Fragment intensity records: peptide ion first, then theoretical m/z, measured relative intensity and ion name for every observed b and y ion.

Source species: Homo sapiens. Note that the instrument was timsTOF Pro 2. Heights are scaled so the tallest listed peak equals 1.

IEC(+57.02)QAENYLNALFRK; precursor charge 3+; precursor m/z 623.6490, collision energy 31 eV
- 403.16|0.87 = b3
- 450.28|0.40 = y3
- 512.80|0.64 = y8²⁺
- 602.26|0.26 = b5
- 634.34|0.69 = y10²⁺
- 634.40|0.42 = y5
- 669.86|1.00 = y11²⁺
- 733.89|0.65 = y12²⁺
- 748.45|0.35 = y6
- 813.91|0.56 = y13²⁺
- 861.53|0.30 = y7
- 861.92|0.26 = b14²⁺
- 878.43|0.51 = y14²⁺
- 1008.41|0.34 = b8

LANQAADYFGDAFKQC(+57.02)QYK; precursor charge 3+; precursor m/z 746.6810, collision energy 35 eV
- 427.23|0.68 = b4
- 498.27|0.64 = b5
- 622.79|0.95 = y10²⁺
- 696.32|0.07 = y11²⁺
- 726.32|0.50 = y5
- 777.86|0.71 = y12²⁺
- 835.37|0.77 = y13²⁺
- 870.89|1.00 = y14²⁺
- 906.41|0.42 = y15²⁺
- 1001.49|0.66 = y7
- 1027.46|0.77 = y17²⁺
- 1062.98|0.93 = y18²⁺
- 1166.51|0.36 = b11
- 1244.57|0.66 = y10

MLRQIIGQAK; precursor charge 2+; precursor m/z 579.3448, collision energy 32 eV
- 346.21|0.46 = y3
- 403.23|1.00 = y4
- 516.31|0.27 = y5
- 529.29|0.63 = b4
- 629.40|0.47 = y6
- 642.38|0.28 = b5
- 755.46|0.40 = b6
- 757.46|0.47 = y7
- 812.48|0.52 = b7
- 913.56|0.50 = y8
- 940.54|0.67 = b8
- 1011.58|0.16 = b9

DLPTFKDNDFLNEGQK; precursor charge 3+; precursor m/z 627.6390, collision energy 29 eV
- 288.14|0.66 = y5²⁺
- 332.19|0.36 = y3
- 461.24|0.68 = y4
- 532.75|0.59 = y9²⁺
- 575.28|0.49 = y5
- 597.28|0.97 = b10²⁺
- 654.31|0.59 = y11²⁺
- 688.36|0.48 = y6
- 727.85|0.78 = y12²⁺
- 778.37|1.00 = y13²⁺
- 826.90|0.93 = y14²⁺
- 835.43|0.05 = y7
- 950.46|0.49 = y8
- 1064.50|0.53 = y9
- 1179.53|0.33 = y10
- 1193.55|0.05 = b10